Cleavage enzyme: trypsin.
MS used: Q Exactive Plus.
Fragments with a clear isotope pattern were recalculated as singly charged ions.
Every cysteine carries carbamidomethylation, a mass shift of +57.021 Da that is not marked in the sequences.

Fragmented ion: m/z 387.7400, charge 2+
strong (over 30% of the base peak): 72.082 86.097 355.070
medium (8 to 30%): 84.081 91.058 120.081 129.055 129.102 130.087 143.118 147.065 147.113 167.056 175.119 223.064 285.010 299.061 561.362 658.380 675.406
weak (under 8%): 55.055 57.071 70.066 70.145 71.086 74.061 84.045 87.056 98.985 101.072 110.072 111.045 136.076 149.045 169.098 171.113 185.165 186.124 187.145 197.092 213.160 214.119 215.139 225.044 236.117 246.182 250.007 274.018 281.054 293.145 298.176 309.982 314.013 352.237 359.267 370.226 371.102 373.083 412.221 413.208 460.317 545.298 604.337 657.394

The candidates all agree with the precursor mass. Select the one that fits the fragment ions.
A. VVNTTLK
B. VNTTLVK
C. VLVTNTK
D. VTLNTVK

Answer: B
Series b and y, matched ions: 2 for A, 7 for B, 3 for C and 3 for D.

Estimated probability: 0.99
Fragment ions: 147.113 [y1+], 246.182 [y2+], 359.267 [y3+], 460.317 [y4+], 561.362 [y5+], 675.406 [y6+], 214.119 [b2+], 129.102 [y1-H2O+], 130.087 [y1-NH3+], 657.394 [y6-H2O+], 658.380 [y6-NH3+], 197.092 [b2-NH3+], 186.124 [a2+], 72.082 [imm V], 74.061 [imm T], 84.081 [imm K-NH3], 86.097 [imm L/I], 87.056 [imm N]